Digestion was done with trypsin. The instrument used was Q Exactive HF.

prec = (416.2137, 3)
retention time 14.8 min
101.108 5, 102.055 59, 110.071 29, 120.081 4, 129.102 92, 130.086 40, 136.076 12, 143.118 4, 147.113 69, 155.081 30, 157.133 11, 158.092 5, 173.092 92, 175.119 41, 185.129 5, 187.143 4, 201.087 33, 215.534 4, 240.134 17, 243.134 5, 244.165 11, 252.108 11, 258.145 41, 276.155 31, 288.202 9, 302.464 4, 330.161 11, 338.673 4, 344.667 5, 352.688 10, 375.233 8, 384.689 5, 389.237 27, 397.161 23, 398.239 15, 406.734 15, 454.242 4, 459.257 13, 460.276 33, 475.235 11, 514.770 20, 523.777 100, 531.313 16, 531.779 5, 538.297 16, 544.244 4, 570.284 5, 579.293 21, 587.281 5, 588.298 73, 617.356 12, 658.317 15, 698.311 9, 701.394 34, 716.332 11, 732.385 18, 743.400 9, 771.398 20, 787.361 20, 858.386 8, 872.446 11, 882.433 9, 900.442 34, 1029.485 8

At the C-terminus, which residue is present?
Lysine, written K.

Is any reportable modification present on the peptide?
No, nothing to report.

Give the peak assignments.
{"147.11": "y1", "276.16": "y2", "389.24": "y3", "460.28": "y4", "531.31": "y5", "459.26": "y8++", "523.78": "y9++", "588.30": "y10++", "201.09": "b2", "787.36": "b7", "129.10": "y1-H2O", "130.09": "y1-NH3", "258.15": "y2-H2O", "743.40": "y7-H2O", "514.77": "y9-H2O++", "579.29": "y10-H2O++", "698.31": "b6-H2O", "173.09": "a2", "157.13": "int(AL-CO)", "185.13": "int(AL)", "243.13": "int(LE)", "101.11": "imm(K)", "102.06": "imm(E)"}

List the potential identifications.
AEERETAALEK - 99%

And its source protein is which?
Glucosidase 2 subunit beta (A0A7M7H643), residues 197 to 207.

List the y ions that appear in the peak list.
y1, y2, y3, y4, y5, y8, y9 and y10.

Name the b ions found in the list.
b2 and b7.